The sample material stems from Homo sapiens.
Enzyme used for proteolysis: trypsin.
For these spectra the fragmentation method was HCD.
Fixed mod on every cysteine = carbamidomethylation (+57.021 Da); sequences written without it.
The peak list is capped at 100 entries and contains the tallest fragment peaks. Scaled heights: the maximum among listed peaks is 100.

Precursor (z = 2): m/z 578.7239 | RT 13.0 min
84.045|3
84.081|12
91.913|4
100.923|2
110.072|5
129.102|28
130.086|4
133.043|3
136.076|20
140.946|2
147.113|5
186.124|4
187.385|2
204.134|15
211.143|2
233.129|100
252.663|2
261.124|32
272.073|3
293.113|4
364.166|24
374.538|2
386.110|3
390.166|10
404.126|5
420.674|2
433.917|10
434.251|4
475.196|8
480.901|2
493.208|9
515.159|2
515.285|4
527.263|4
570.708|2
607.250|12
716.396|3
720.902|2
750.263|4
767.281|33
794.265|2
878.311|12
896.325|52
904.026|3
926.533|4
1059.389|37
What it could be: none found
Precursor neutral mass: 1155.433 Da